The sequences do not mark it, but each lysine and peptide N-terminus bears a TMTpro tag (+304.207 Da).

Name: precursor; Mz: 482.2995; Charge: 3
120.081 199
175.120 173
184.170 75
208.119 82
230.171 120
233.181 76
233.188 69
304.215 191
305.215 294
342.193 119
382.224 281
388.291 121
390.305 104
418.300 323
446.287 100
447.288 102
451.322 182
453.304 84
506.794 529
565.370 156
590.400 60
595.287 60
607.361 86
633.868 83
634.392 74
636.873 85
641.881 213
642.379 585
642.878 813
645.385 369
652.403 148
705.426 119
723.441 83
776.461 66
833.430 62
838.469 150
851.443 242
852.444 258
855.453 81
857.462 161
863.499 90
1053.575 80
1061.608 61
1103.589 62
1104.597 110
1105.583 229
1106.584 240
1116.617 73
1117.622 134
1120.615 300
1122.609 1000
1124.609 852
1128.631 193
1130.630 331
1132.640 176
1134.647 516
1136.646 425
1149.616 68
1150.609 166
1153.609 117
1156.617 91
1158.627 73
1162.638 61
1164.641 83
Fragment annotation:
| m/z | ion |
|---|---|
| 451.322 | y1+ +K |
| 304.215 | y2++ +R |
| 418.300 | b1+ +L |
| 565.370 | b2+ +F |
| 652.403 | b3+ +S |
| 723.441 | b4+ +A |
| 838.469 | b5+ +D |
| 590.400 | y2-NH3+ |
| 776.461 | y4-NH3+ |
| 863.499 | y5-NH3+ |
| 634.392 | b3-H2O+ |
| 705.426 | b4-H2O+ |
| 390.305 | a1+ |
| 120.081 | immonium F |
| 305.215 | intact tag |
Candidate: LFSADRK (secure, 99%)
Elemental formula: C53[13C]14H111N13[15N]4O17; Precursor error: +5.0 ppm; Explained intensity: 18%; Bonds covered: 6 of 6; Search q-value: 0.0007; Protein match: 1-phosphatidylinositol 4,5-bisphosphate phosphodiesterase beta-1 (Plcb1, Q9Z1B3); Protein positions: 177-183; Observed mass: 1443.877 Da; Residues the ladder does not order: none

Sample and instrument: organism=Mus musculus. Sample conditions: run type: fraction series; material: cerebellum; fraction: 30. Proteolysis: trypsin. Which instrument and fragmentation? Orbitrap Exploris 480 and HCD.